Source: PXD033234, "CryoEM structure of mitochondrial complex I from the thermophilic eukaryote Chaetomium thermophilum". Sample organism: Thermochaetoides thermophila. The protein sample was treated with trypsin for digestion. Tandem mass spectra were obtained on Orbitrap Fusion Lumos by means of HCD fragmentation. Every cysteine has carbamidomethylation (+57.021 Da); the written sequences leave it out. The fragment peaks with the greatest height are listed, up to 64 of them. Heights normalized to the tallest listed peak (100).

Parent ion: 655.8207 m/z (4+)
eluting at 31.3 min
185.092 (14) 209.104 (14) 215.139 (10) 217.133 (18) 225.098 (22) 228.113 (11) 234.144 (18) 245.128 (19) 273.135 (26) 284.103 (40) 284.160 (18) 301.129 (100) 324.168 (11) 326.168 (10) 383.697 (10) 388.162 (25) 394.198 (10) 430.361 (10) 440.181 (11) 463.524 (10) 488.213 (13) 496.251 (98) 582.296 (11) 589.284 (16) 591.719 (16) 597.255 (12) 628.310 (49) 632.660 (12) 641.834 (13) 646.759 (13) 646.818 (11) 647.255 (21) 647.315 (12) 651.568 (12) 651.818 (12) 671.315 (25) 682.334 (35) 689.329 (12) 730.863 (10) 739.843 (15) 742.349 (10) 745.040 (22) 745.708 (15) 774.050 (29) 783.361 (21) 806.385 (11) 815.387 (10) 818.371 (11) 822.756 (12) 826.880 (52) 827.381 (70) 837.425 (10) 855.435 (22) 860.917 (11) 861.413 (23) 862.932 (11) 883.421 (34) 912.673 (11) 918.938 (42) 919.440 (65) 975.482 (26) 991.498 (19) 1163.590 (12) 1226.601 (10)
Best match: YHSPSVLALSSDKEDTRWEGQSK (confidence 99%)
Modified residues: none; Bond coverage: 11 of 22; From protein: FAD-binding FR-type domain-containing protein (CTHT_0067640, G0SGU8); Protein positions: 354-376; Taxon: Chaetomium thermophilum; Residues the ladder does not order: Y1-H2, P4-V6, K13-D15, T16-Q21, S22-K23
What each peak is:
185.092 (14) [int. SP] 209.104 (14) [none] 215.139 (10) [none] 217.133 (18) [none] 225.098 (22) [int. HS] 228.113 (11) [none] 234.144 (18) [y2] 245.128 (19) [none] 273.135 (26) [a2] 284.103 (40) [none] 284.160 (18) [int. PSV] 301.129 (100) [b2] 324.168 (11) [none] 326.168 (10) [none] 383.697 (10) [b7-H2O++] 388.162 (25) [b3] 394.198 (10) [none] 430.361 (10) [none] 440.181 (11) [none] 463.524 (10) [none] 488.213 (13) [none] 496.251 (98) [y8++] 582.296 (11) [none] 589.284 (16) [y15+++] 591.719 (16) [none] 597.255 (12) [none] 628.310 (49) [none] 632.660 (12) [none] 641.834 (13) [none] 646.759 (13) [none] 646.818 (11) [none] 647.255 (21) [none] 647.315 (12) [none] 651.568 (12) [p-NH3++++] 651.818 (12) [p-NH3++++ iso1] 671.315 (25) [b6] 682.334 (35) [y11++] 689.329 (12) [none] 730.863 (10) [none] 739.843 (15) [y12++] 742.349 (10) [none] 745.040 (22) [y20+++] 745.708 (15) [none] 774.050 (29) [y21+++] 783.361 (21) [y13++] 806.385 (11) [b15-H2O++] 815.387 (10) [b15++] 818.371 (11) [y14-NH3++] 822.756 (12) [none] 826.880 (52) [y14++] 827.381 (70) [y14++ iso1] 837.425 (10) [b8-H2O] 855.435 (22) [b8] 860.917 (11) [none] 861.413 (23) [none] 862.932 (11) [none] 883.421 (34) [y15++] 912.673 (11) [none] 918.938 (42) [y16++] 919.440 (65) [y16++ iso1] 975.482 (26) [y17++] 991.498 (19) [y8] 1163.590 (12) [none] 1226.601 (10) [none]